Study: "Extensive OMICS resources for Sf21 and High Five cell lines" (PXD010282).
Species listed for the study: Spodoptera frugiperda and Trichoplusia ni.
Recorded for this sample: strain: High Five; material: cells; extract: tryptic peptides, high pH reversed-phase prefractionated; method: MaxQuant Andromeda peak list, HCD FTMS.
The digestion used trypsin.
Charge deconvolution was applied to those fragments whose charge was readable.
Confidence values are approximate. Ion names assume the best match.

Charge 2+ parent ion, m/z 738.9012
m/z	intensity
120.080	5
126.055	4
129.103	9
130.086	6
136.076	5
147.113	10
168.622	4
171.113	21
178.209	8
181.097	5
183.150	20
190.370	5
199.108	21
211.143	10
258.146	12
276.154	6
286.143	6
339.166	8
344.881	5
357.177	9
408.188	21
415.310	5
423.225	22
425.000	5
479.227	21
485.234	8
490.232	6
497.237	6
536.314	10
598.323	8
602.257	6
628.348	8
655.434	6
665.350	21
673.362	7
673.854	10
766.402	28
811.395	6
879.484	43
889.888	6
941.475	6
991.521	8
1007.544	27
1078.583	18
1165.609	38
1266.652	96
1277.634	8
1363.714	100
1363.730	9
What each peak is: 1363.714 (y12), 1266.652 (y11), 879.484 (y7), 1165.609 (y10), 766.402 (y6), 1007.544 (y8), 423.225 (y3), 199.108 (PT internal), 171.113 (PT-CO internal), 665.350 (y5), 183.150 (a2), 1078.583 (y9), 258.146 (y2-H2O), 147.113 (y1), 536.314 (y4), 673.854 (y12-NH3++), 211.143 (b2), 129.103 (y1-H2O), 357.177 (PTSA internal), 598.323 (b6), 485.234 (PTSAQ internal), 673.362 (y12-H2O++), 286.143 (PTS internal), 276.154 (y2), 130.086 (y1-NH3), 120.080 (F immonium), 181.097 (PT-H2O internal)
Hits: {"IPTSAQLTELFEK": "99%"}
Monoisotopic mass: 1475.7872 Da; Precursor mass error: +0.5 ppm; Cleavages seen: 12 of 12; Precursor neutral mass: 1475.788 Da